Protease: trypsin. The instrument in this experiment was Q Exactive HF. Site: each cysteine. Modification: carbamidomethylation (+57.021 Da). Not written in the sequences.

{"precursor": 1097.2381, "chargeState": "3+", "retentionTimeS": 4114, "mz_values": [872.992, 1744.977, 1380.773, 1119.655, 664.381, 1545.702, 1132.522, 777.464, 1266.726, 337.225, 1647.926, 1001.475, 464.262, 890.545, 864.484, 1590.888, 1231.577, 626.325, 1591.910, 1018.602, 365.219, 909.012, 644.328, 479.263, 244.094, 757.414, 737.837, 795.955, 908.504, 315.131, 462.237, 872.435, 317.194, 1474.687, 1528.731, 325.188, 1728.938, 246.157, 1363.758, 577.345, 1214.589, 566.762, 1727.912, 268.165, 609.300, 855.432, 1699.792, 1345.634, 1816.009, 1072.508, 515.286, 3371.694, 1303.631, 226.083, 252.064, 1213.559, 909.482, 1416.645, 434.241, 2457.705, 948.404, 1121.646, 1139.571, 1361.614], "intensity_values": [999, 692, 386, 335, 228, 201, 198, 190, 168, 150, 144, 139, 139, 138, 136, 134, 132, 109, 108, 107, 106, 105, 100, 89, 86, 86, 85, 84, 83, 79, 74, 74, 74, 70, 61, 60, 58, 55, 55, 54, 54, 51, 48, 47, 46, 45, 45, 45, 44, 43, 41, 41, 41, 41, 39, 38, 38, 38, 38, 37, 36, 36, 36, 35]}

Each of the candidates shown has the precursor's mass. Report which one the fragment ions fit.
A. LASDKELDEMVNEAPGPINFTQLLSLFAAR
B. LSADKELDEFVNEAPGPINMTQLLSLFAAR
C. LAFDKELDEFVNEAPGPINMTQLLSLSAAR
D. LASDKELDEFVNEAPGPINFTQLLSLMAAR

A (LASDKELDEMVNEAPGPINFTQLLSLFAAR). Matched ions (b and y): 31 for A, 15 for B, 2 for C and 8 for D.

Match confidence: 0.99
Fragment assignments: int(NE-H2O) (226.083) | int(NE) (244.094) | y2 (246.157) | int(GPI) (268.165) | int(NEA) (315.131) | y3 (317.194) | int(PIN) (325.188) | int(PGPI) (365.219) | y4 (464.262) | int(PGPIN) (479.263) | b5 (515.286) | b10(2+) (566.762) | y5 (577.345) | b6-H2O (626.325) | b6 (644.328) | y6 (664.381) | b13(2+) (737.837) | b7 (757.414) | y7 (777.464) | y14(2+) (795.955) | y16-NH3(2+) (864.484) | b8 (872.435) | y16(2+) (872.992) | y8 (890.545) | y17(2+) (908.504) | y17(2+) iso1 (909.012) | b9 (1001.475) | y9 (1018.602) | y10 (1119.655) | b10 (1132.522) | b11-H2O (1213.559) | b11 (1231.577) | y11 (1266.726) | b12 (1345.634) | y12-NH3 (1363.758) | y12 (1380.773) | b13 (1474.687) | b14 (1545.702) | y14 (1590.888) | y15 (1647.926) | b16 (1699.792) | y16 (1744.977) | y17 (1816.009)